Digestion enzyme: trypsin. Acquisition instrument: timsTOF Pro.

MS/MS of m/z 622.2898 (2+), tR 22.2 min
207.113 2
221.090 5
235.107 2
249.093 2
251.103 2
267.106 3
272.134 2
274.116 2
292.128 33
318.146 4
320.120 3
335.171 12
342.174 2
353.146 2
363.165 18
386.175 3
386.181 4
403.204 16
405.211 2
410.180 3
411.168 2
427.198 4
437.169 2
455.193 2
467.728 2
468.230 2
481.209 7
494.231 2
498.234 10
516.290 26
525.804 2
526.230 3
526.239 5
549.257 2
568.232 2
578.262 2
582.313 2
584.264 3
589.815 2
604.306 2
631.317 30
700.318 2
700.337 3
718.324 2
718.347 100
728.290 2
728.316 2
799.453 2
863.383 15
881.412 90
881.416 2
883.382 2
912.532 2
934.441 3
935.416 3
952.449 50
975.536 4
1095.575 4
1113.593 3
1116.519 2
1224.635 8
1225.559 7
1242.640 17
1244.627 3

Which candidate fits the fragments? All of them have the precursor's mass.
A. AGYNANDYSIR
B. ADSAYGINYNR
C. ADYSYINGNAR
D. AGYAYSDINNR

AGYAYSDINNR (D). Matched b and y fragment ions: 2 for A, 0 for B, 1 for C and 10 for D.

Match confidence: 99%
Peak assignments: 207.11 is YA-28 internal; 221.09 is GY internal; 235.11 is YA internal; 251.10 is YS internal; 272.13 is y2-17; 274.12 is b3-18; 292.13 is b3; 335.17 is a4; 363.17 is b4; 386.18 is y3-17; 403.20 is y3; 437.17 is AYSD internal; 455.19 is GYAY internal; 467.73 is y8-18^2; 468.23 is y8-18^2 iso1; 498.23 is a5; 516.29 is y4; 526.23 is b5; 549.26 is y9-18^2; 578.26 is y10-17^2; 631.32 is y5; 700.34 is y6-18; 718.35 is y6; 728.29 is b7; 881.41 is y7; 934.44 is y8-18; 935.42 is y8-17; 952.45 is y8